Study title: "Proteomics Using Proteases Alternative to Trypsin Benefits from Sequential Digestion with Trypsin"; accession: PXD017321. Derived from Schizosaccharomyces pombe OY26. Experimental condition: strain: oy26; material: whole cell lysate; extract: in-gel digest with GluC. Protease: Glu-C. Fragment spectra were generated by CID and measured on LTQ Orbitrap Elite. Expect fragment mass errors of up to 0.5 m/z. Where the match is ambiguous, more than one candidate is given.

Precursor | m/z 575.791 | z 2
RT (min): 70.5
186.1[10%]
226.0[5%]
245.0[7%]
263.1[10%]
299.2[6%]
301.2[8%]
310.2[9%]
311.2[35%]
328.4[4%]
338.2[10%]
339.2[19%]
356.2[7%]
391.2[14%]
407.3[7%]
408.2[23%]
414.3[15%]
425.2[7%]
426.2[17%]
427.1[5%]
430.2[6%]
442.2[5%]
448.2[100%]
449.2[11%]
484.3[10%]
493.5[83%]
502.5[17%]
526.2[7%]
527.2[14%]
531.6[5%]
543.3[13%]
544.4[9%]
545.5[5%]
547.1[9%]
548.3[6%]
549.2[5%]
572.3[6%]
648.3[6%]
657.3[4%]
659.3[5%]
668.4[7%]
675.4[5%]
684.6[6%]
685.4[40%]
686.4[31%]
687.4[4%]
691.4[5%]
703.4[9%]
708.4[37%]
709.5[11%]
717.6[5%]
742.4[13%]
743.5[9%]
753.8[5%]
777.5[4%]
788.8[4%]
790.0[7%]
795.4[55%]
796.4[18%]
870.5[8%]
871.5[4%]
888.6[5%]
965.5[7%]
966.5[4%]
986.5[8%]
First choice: QGGISFIGKDE, probability 0.99
Modifications: none | Elemental formula: C50H79N13O18 | Monoisotopic mass: 1149.5666 Da | Bonds covered: 6 of 10 | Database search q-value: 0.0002 | Organism: Schizosaccharomyces pombe | Measured neutral mass: 1149.567 Da
Peak assignments:
- y(2), 263.1
- y(3), 391.2
- y(4), 448.2
- y(6), 708.4
- y(7), 795.4
- y(9), 965.5
- b(2), 186.1
- b(4), 356.2
- b(7), 703.4
- b(9), 888.6
- y(2)-H2O, 245.0
- y(4)-H2O, 430.2
- y(5)-H2O, 543.3
- b(3)-NH3, 226.0
- b(4)-H2O, 338.2
- b(4)-NH3, 339.2
- b(5)-H2O, 425.2
- b(5)-NH3, 426.2
- b(6)-H2O, 572.3
- b(7)-H2O, 685.4
- b(8)-H2O, 742.4
- b(9)-H2O, 870.5
- b(10)-NH3, 986.5
- a(7), 675.4
- b(5)-NH3 iso1, 427.1
- y(4) iso1, 449.2
- y(6) iso1, 709.5
- y(7) iso1, 796.4
- y(9) iso1, 966.5